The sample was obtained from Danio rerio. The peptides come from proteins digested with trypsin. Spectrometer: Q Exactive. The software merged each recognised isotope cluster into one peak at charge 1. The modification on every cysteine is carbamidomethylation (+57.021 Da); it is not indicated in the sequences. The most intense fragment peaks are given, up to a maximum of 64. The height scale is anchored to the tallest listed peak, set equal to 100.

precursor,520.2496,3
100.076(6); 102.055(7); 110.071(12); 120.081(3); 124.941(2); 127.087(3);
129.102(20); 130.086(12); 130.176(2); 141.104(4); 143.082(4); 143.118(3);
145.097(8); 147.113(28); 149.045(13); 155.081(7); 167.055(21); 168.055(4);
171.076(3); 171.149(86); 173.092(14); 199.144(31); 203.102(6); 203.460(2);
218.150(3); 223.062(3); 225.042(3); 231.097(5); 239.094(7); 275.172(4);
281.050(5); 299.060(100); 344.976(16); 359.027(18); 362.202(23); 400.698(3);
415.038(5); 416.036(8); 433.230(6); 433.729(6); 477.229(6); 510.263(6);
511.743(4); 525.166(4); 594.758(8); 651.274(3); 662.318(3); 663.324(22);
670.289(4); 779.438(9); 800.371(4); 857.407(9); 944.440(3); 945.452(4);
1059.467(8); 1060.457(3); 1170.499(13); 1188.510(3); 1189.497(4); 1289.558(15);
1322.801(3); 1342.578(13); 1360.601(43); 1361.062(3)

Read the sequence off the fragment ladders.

With a charge of 3+, the precursor at m/z 520.2496 amounts to 1557.727 Da as a neutral molecule.

y series, C-terminal residue first, counted from water plus a proton (19.018):
y1 147.113: +128.095 = K
y2 218.150: +71.037 = A
y3 275.172: +57.022 = G
y4 362.202: +87.030 = S
y5 477.229: +115.027 = D
y? 663.324: +186.095 = tentatively W, or S + V, order unknown
y? 857.407: +194.083 = tentatively G + H, order unknown
y? 944.440: +87.033 = S
y? 1059.467: +115.027 = D
y? 1188.510: +129.043 = E
y? 1289.558: +101.048 = T
y? 1360.601: +71.043 = A
What is left from the last y ion to MH+: 198.13 = possibly V + V

That gives (198.13 Da)ATEDS(194.083 Da)(186.095 Da)DSGAK; these steps do not settle the rest.

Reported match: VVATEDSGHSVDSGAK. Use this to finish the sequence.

198.13 Da is VV, whose residues add up to 198.137.
194.083 Da is GH, whose residues add up to 194.080.
186.095 Da is SV, whose residues add up to 186.100.
Total: 1557.727 Da calculated, 1557.727 Da from the precursor.

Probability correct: 99%
Annotated peaks: {"imm(E)": 102.055, "imm(H)": 110.071, "y(1)-H2O": 129.102, "y(1)-NH3": 130.086, "y(1)": 147.113, "a(2)": 171.149, "y(4)-NH3^2": 173.092, "b(2)": 199.144, "internal TE-CO": 203.102, "y(2)": 218.150, "internal TE": 231.097, "y(3)": 275.172, "y(4)": 362.202, "y(8)^2": 400.698, "y(5)": 477.229, "y(12)^2": 594.758, "y(7)": 663.324, "y(9)": 857.407, "y(10)": 944.440, "y(11)": 1059.467, "y(12)-H2O": 1170.499, "y(12)": 1188.510, "y(13)": 1289.558, "y(14)-H2O": 1342.578, "y(14)": 1360.601}